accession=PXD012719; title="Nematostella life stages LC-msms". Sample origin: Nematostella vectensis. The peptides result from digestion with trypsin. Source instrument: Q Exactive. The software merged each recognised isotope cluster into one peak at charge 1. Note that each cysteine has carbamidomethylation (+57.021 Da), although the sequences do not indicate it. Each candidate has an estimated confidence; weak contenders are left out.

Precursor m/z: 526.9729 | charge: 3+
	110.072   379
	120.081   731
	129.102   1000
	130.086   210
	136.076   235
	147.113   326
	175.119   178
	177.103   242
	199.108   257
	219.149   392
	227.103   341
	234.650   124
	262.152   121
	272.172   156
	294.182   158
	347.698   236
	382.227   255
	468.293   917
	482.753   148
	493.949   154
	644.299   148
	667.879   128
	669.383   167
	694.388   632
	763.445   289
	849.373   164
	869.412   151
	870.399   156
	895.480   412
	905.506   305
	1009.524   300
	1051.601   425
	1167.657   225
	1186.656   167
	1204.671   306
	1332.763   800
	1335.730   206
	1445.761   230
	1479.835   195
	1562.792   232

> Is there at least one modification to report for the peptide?
No, none to report.

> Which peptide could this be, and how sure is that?
1) VFKGNKPTNSIVFK, very strong

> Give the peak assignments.
* 129.10 = y1-H2O
* 1332.76 = y12
* 120.08 = imm F
* 219.15 = a2
* 147.11 = y1
* 1204.67 = y11
* 905.51 = y8
* 130.09 = y1-NH3
* 1479.84 = y13
* 1186.66 = b11
* 294.18 = y2
* 493.95 = y13 3+